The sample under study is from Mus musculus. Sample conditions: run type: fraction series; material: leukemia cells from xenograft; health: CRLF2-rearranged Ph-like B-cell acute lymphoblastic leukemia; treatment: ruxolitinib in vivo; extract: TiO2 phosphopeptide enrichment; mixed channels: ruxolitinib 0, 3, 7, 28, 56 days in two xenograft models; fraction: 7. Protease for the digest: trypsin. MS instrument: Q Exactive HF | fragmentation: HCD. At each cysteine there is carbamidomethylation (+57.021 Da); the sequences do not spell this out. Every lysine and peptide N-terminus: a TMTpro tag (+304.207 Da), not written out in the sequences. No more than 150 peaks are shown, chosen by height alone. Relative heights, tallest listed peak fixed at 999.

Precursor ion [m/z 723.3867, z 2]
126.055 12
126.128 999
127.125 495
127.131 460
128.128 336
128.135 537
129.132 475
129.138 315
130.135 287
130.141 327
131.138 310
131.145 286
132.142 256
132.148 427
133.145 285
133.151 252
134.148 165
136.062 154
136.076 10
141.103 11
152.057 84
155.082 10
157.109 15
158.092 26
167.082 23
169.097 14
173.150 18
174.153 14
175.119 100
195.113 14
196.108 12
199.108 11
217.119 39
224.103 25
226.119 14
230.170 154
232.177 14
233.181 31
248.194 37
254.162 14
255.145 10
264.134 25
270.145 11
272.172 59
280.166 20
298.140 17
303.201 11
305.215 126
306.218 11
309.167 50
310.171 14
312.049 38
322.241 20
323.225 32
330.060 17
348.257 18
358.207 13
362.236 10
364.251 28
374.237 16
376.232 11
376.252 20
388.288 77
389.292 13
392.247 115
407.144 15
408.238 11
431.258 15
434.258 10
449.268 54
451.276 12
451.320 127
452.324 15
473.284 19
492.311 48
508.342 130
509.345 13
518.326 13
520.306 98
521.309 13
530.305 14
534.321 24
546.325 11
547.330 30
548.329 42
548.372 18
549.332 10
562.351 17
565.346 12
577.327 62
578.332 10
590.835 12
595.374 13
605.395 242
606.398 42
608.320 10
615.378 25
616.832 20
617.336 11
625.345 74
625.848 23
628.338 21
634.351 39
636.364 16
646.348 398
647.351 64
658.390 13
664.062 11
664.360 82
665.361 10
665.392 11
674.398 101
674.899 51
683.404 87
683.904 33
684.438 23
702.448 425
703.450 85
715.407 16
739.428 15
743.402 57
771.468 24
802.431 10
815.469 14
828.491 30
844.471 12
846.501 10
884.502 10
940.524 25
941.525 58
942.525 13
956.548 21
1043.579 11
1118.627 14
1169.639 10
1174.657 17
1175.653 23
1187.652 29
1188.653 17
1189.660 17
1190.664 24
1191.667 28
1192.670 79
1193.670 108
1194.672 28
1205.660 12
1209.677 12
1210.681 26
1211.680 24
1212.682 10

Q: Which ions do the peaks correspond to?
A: 451.32: y(1) +K | 508.34: y(2) +G | 605.40: y(3) +P | 702.45: y(4) +P | 392.25: b(1) +S | 449.27: b(2) +G | 520.31: b(3) +A | 577.33: b(4) +G | 684.44: y(4)-H2O | 771.47: y(5)-H3PO4 | 828.49: y(6)-H3PO4 | 956.55: y(8)-H3PO4 | 431.26: b(2)-H2O | 646.35: b(5)-H3PO4 | 743.40: b(6)-H3PO4 | 364.25: a(1) | 492.31: a(3) | 549.33: a(4) | 674.40: precursor-H3PO4^2+ | 155.08: int(PG) | 195.11: int(PP) | 305.22: intact tag | 126.13: reporter | 127.13: reporter | 127.13: reporter | 128.13: reporter | 128.14: reporter | 129.13: reporter | 129.14: reporter | 130.14: reporter | 130.14: reporter | 131.14: reporter | 131.15: reporter | 132.14: reporter | 132.15: reporter | 133.15: reporter | 133.15: reporter | 134.15: reporter | 306.22: intact tag iso1 | 452.32: y(1) iso1 | 509.35: y(2) iso1 | 521.31: b(3) iso1 | 578.33: b(4) iso1 | 606.40: y(3) iso1 | 647.35: b(5)-H3PO4 iso1 | 674.90: precursor-H3PO4^2+ iso1 | 703.45: y(4) iso1

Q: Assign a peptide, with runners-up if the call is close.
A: SGAGS(ph)PPGK
Assignment confidence: 0.99

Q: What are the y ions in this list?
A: y1, y2, y3 and y4.

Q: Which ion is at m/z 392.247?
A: m/z 392.247: b(1), the first residue (S), charge 1+.